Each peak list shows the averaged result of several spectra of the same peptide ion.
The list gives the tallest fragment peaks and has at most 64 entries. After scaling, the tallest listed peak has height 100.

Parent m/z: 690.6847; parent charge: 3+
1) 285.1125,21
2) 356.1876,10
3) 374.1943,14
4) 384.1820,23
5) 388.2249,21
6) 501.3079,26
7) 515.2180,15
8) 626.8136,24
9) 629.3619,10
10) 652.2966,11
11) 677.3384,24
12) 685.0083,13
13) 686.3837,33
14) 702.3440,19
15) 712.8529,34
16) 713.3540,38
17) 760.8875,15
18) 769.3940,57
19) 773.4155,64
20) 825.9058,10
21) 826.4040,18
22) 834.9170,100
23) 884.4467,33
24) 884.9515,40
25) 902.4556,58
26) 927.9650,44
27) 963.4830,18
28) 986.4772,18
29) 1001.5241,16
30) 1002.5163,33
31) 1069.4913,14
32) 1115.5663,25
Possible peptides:
#1 GSASVMLATHNVESGQLAAAR | 99%
Theoretical neutral mass: 2069.0324 Da; Bond coverage: 16 of 20; Residues the ladder does not order: G1-S2, A18-R21
Annotation: 388.2249 = y4; 501.3079 = y5; 629.3619 = y6; 686.3837 = y7; 773.4155 = y8; 902.4556 = y9; 1001.5241 = y10; 1115.5663 = y11; 626.8136 = y12++; 677.3384 = y13++; 712.8529 = y14++; 769.3940 = y15++; 834.9170 = y16++; 884.4467 = y17++; 927.9650 = y18++; 963.4830 = y19++; 1069.4913 = b11; 760.8875 = y15-NH3++; 825.9058 = y16-H2O++; 826.4040 = y16-NH3++; 285.1125 = b4-H2O; 384.1820 = b5-H2O; 515.2180 = b6-H2O; 713.3540 = y14++ iso1; 884.9515 = y17++ iso1

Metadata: Organism of origin: Zea mays. The fragmentation method was CID.